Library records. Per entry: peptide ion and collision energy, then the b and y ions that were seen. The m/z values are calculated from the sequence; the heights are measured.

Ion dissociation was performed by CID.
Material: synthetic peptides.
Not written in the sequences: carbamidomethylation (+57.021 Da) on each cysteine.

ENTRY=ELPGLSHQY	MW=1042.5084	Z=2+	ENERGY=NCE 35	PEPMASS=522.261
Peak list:
243.134[6] b2
401.198[100] y7^2+
447.199[2] y3
510.292[2] b5
534.231[14] y4
704.336[2] y6
801.389[25] y7
//

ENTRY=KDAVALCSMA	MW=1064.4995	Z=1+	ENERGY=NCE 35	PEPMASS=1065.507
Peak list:
414.235[2] b4
468.158[3] y4
485.272[8] b5
581.242[2] y5
598.356[24] b6
652.279[2] y6
751.348[3] y7
758.387[28] b7
822.385[4] y8
845.419[23] b8
937.412[1] y9
976.459[100] b9
//

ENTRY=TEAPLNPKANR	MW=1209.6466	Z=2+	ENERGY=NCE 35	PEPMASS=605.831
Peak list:
231.098[9] b2
302.135[4] b3
350.198[4] y6^2+
360.199[4] y3
455.267[70] y8^2+
490.785[100] y9^2+
585.347[39] y5
699.390[13] y6
909.526[26] y8
980.564[9] y9
//

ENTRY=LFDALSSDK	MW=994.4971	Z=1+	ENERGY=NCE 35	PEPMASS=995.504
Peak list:
349.172[16] y3
376.187[17] b3
436.204[70] y4
447.224[26] b4
549.288[32] y5
560.308[21] b5
620.325[100] y6
647.340[11] b6
734.372[7] b7
735.352[41] y7
849.399[20] b8
882.420[7] y8
//

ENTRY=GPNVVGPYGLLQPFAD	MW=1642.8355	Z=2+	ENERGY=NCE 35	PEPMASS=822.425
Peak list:
269.124[1] b3
352.150[1] y3
368.193[4] b4
449.203[60] y4
467.261[16] b5
524.283[2] b6
577.262[26] y5
621.336[2] b7
690.346[10] y6
784.399[14] b8
803.430[8] y7
841.420[3] b9
860.451[6] y8
954.504[12] b10
1067.588[35] b11
1120.567[5] y10
1177.589[33] y11
1195.647[100] b12
1276.657[8] y12
1375.726[1] y13
1439.768[3] b14
//

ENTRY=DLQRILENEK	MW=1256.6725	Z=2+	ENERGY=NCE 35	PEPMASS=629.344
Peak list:
229.118[1] b2
276.155[4] y2
357.177[2] b3
373.208[11] y6^2+
390.198[23] y3
513.278[19] b4
515.288[8] y8^2+
519.241[14] y4
556.291[5] b9^2+
571.830[100] y9^2+
739.446[39] b6
745.409[8] y6
868.489[53] b7
901.510[4] y7
982.532[20] b8
1029.569[3] y8
1111.574[33] b9
//

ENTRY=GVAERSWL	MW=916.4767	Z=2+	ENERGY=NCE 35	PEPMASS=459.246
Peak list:
132.102[3] y1
157.097[19] b2
228.134[11] b3
257.143[1] b5^2+
300.659[5] b6^2+
318.181[10] y2
345.682[4] y5^2+
357.177[8] b4
381.201[64] y6^2+
393.698[76] b7^2+
405.213[11] y3
430.735[10] y7^2+
513.278[10] b5
561.314[14] y4
600.310[14] b6
690.357[22] y5
761.394[100] y6
786.389[60] b7
//

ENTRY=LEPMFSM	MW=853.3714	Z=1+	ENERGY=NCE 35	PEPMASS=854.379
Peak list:
340.187[2] b3
384.159[3] y3
471.227[2] b4
612.252[100] y5
618.296[21] b5
705.328[16] b6
741.295[9] y6
//

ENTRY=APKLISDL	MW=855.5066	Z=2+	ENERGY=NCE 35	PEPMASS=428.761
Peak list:
132.102[26] y1
169.097[7] b2
247.129[23] y2
297.192[7] b3
305.700[4] b6^2+
334.161[29] y3
363.213[74] b7^2+
393.242[100] y7^2+
410.276[25] b4
447.245[4] y4
523.360[63] b5
560.329[7] y5
610.392[34] b6
688.424[27] y6
725.419[75] b7
785.477[8] y7
//